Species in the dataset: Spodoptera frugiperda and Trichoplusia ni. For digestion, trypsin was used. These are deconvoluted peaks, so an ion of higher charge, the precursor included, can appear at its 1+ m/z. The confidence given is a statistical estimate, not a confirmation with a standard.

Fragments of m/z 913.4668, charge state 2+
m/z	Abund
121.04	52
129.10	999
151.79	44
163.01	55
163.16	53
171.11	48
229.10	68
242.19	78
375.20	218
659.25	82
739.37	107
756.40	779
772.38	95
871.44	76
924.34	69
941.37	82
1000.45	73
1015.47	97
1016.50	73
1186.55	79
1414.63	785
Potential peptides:
1. LGIKPMWEDPANVNGGK (probable, 90%)
Modified residues: none | Molecular formula: C81H128N22O24S | Share of listed intensity explained: 63% | Precursor neutral mass: 1824.919 Da
Ions assigned: 129.10 = y1-H2O | 171.11 = b2 | 229.10 = int(PM) | 242.19 = int(IK) | 375.20 = y4 | 659.25 = int(PMWED) | 739.37 = y8-NH3 | 756.40 = y8 | 871.44 = y9 | 1186.55 = y11